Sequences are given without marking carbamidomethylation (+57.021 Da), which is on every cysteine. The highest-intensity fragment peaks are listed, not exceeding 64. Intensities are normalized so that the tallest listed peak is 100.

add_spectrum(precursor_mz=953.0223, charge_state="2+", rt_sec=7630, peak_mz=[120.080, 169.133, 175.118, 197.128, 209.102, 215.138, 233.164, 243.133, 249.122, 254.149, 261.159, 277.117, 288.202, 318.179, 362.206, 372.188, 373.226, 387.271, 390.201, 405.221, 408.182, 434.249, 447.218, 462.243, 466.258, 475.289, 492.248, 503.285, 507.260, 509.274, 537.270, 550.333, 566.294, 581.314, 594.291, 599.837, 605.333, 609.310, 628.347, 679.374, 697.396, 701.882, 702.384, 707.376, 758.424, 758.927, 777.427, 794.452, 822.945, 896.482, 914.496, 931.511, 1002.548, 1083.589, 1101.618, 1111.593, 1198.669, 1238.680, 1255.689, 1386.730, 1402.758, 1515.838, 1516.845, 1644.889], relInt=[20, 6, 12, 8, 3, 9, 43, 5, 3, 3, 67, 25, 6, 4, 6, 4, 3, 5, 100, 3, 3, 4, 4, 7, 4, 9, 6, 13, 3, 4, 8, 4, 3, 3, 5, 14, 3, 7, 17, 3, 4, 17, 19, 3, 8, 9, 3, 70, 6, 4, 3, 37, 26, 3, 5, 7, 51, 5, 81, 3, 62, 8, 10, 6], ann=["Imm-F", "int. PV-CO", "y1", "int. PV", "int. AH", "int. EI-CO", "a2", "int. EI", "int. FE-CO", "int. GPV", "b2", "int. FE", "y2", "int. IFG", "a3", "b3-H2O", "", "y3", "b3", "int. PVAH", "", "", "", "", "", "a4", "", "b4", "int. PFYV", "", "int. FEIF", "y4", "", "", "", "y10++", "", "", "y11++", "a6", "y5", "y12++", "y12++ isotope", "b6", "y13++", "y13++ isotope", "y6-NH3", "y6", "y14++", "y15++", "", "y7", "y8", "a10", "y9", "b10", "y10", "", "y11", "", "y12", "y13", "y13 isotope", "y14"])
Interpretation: IFEIFGPVAHPFYVLR
How sure: firm
Elemental formula: C96H137N21O20 | Calculated monoisotopic mass: 1904.0349 Da | Explained intensity: 93% | Measured neutral mass: 1904.030 Da | Stretches of unproven order: none

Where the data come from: The specimen is from Homo sapiens. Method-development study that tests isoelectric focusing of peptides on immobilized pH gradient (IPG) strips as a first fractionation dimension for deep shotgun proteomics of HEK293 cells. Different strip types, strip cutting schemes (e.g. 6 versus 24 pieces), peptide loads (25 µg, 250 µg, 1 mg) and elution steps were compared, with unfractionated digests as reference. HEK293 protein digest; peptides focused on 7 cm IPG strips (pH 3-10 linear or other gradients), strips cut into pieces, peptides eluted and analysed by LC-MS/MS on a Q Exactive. The enzyme used for digestion was trypsin. Which fragmentation method? HCD.